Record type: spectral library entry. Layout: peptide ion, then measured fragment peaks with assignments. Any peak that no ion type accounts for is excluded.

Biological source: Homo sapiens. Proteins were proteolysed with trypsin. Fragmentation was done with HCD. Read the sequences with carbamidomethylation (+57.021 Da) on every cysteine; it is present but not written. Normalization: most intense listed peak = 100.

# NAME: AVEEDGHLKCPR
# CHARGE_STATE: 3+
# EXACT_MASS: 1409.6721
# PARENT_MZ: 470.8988
(102.056 13%) <imm E>
(110.072 13%) <imm H>
(133.044 17%) <imm C(cam)>
(143.118 100%) <a2>
(171.113 26%) <b2>
(175.120 6%) <y1>
(195.088 6%) <int. GH>
(272.173 13%) <y2>
(405.724 6%) <y6²⁺>
(432.203 16%) <y3>
(434.237 24%) <y7²⁺>
(491.750 19%) <y8²⁺>
(547.263 8%) <y9-H2O²⁺>
(556.272 19%) <y9²⁺>
(560.298 22%) <y4>
(611.787 37%) <y10-H2O²⁺>
(612.278 25%) <y10-NH3²⁺>
(620.792 60%) <y10²⁺>
(670.327 10%) <y11²⁺>
(673.383 22%) <y5>
$$$$
How sure: 99%

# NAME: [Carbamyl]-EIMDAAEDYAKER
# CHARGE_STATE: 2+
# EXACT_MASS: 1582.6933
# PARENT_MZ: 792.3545
(173.056 100%) <b1>
(286.141 43%) <b2>
(666.356 41%) <y5>
(981.464 51%) <y8>
(1052.508 18%) <y9>
(1150.500 18%) <y10-NH3>
(1167.535 45%) <y10>
(1298.583 26%) <y11>
$$$$
How sure: 99%

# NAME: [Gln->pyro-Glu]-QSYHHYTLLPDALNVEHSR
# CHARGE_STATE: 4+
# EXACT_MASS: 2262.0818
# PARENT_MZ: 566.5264
(110.071 5%) <imm H>
(136.075 7%) <imm Y>
(187.143 32%) <int. TL-CO>
(213.086 10%) <int. PD>
(215.138 15%) <int. TL>
(262.150 4%) <y2>
(284.123 17%) <int. PDA>
(314.163 3%) <y5²⁺>
(371.184 5%) <y6²⁺>
(379.858 28%) <y10³⁺>
(397.207 3%) <int. LPDA>
(399.208 9%) <y3>
(417.553 3%) <y11³⁺>
(441.678 15%) <b7-H2O²⁺>
(450.684 23%) <b7²⁺>
(463.245 9%) <y8²⁺>
(498.220 17%) <b8-H2O²⁺>
(507.226 25%) <b8²⁺>
(511.250 4%) <int. PDALN>
(520.758 11%) <y9²⁺>
(528.251 17%) <y4>
(560.772 9%) <y10-NH3²⁺>
(563.767 10%) <b9²⁺>
(569.284 100%) <y10²⁺>
(625.825 9%) <y11²⁺>
(627.319 12%) <y5>
(636.251 7%) <b5>
(669.807 10%) <b11²⁺>
(705.325 10%) <b12²⁺>
(741.362 22%) <y6>
(799.311 5%) <b6>
(854.447 5%) <y7>
(882.353 6%) <b7-H2O>
(900.362 10%) <b7>
(925.487 3%) <y8>
(995.435 8%) <b8-H2O>
(1013.445 21%) <b8>
(1040.508 6%) <y9>
(1126.529 17%) <b9>
$$$$
How sure: 99%

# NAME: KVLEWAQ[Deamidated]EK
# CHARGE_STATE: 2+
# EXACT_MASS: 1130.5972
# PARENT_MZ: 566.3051
(129.102 99%) <y1-H2O>
(130.086 7%) <y1-NH3>
(147.112 8%) <y1>
(258.144 13%) <y2-H2O>
(276.156 8%) <y2>
(476.236 10%) <y4>
(557.797 21%) <prec-NH3²⁺>
(662.314 12%) <y5>
(791.359 9%) <y6>
(904.437 100%) <y7>
(1003.508 25%) <y8>
$$$$
How sure: 99%

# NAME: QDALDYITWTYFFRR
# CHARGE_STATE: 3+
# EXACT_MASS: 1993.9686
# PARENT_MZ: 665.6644
(101.072 14%) <a1>
(112.087 9%) <imm R-NH3>
(120.081 100%) <imm F>
(136.076 84%) <imm Y>
(157.134 17%) <int. AL-CO>
(158.093 10%) <y1-NH3>
(159.092 36%) <imm W>
(175.119 61%) <y1>
(185.129 9%) <int. AL>
(201.123 10%) <int. LD-CO>
(215.139 17%) <int. IT>
(216.098 8%) <a2>
(226.083 30%) <b2-H2O>
(227.066 17%) <b2-NH3>
(229.118 12%) <int. LD>
(244.093 14%) <b2>
(251.103 28%) <int. DY-CO>
(279.097 20%) <int. DY>
(297.120 21%) <b3-H2O>
(298.100 10%) <b3-NH3>
(300.155 19%) <int. DAL>
(315.130 11%) <b3>
(392.182 11%) <int. LDY>
(410.204 9%) <b4-H2O>
(525.231 26%) <b5-H2O>
(538.276 9%) <y7²⁺>
(588.801 28%) <y8²⁺>
(608.332 10%) <y4-NH3>
(645.347 20%) <y9²⁺>
(659.659 8%) <prec-H2O³⁺>
(688.295 10%) <b6-H2O>
(726.875 57%) <y10²⁺>
(771.387 12%) <y5-NH3>
(784.389 36%) <y11²⁺>
(840.929 9%) <y12²⁺>
(872.443 25%) <y6-NH3>
(876.447 21%) <y13²⁺>
(889.466 11%) <y6>
(1159.568 24%) <y8-NH3>
(1176.588 9%) <y8>
$$$$
How sure: 99%